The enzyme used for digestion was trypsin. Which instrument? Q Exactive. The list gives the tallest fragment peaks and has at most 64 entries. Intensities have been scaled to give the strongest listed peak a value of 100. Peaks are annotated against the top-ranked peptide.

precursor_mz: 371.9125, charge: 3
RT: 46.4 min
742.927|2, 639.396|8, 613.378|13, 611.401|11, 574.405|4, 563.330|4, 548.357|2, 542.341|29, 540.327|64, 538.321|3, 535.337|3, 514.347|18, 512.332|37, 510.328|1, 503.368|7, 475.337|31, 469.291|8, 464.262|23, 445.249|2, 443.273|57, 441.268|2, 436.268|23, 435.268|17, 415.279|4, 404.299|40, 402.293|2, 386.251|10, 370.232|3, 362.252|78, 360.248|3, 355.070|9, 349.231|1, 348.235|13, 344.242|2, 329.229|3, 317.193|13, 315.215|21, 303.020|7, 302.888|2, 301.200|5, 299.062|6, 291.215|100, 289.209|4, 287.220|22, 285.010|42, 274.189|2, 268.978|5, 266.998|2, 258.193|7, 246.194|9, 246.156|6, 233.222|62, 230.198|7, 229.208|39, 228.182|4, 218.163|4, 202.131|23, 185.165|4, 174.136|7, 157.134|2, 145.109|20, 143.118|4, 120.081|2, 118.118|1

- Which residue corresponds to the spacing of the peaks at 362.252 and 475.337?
  A difference of 113.085 is observed; it matches leucine or isoleucine (L/I), residue mass 113.084.

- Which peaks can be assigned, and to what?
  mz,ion
291.215,y1 +K[+144.1021]
362.252,y2 +A
475.337,y3 +L
574.405,y4 +V
202.131,b1 +[+144.1021]-G
315.215,b2 +I
469.291,b4 +GP
540.327,b5 +A
639.396,b6 +V
274.189,y1-NH3
174.136,a1
287.220,a2
344.242,a3
512.332,a5
611.401,a6
145.109,cleaved tag

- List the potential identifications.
  [+144.1021]-GIGPAVLAK[+144.1021]
Est. probability: 0.99
Likely also present: [+144.1021]-LAGGVAVIK[+144.1021], 3+, precursor 372.58. Ions: b2 329.229, b3 386.251, y2 404.299, b4 443.273, y3 503.368, b5 542.341, b6 613.378